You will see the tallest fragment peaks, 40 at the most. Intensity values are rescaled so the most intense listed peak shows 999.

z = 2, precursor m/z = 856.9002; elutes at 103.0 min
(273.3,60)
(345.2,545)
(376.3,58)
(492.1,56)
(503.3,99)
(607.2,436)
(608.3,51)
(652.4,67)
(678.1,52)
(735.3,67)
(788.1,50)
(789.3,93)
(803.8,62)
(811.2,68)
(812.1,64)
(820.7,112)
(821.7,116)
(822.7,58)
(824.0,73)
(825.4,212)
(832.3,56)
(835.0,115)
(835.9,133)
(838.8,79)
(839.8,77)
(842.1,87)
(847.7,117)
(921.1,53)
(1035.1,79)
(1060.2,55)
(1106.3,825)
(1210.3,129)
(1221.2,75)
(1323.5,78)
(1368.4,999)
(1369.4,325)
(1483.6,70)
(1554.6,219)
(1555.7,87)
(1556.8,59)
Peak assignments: 503.3 [y5]; 1106.3 [y10]; 1368.4 [y12]; 345.2 [b1]; 492.1 [b2]; 607.2 [b3]; 678.1 [b4]; 735.3 [b5]; 921.1 [b6]; 1210.3 [b8]; 1323.5 [b9]; 847.7 [precursor-H2O 2+]; 608.3 [b3 13C]; 1369.4 [y12 13C]
Interpretation: [TMT6plex]-N[Deamidated]FDAGWC[Carbamidomethyl]EIGASR (high)
Modified residues: a TMT 6/10/11-plex tag on the N-terminus, deamidation on N1 and carbamidomethylation on C7
Calculated monoisotopic mass: 1711.7827 Da
Precursor error: +1.8 ppm
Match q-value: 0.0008
Protein match: Carboxypeptidase B (CPB1, P15086)
Position in protein: 253-265
Organism: Homo sapiens
Neutral mass: 1711.786 Da
Order not shown by the fragments: C7-E8, G10-R13

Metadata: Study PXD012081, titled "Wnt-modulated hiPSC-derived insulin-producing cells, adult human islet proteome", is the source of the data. Sample source (organism): Homo sapiens. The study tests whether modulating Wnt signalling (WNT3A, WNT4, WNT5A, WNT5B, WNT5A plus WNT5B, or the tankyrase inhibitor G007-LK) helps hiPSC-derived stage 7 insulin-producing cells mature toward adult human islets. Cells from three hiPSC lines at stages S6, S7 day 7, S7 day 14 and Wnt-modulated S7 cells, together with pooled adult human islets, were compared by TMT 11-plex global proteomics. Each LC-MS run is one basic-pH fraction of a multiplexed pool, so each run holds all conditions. Experimental condition: run type: fraction series; material: hiPSC-derived pancreatic endocrine cells and adult pancreatic islets (mixed in TMT pool); extract: basic pH reversed-phase peptide fraction. The sample was digested using trypsin. Spectra from Orbitrap Fusion, fragmentation method CID. Fragment m/z values are accurate only to about 0.5.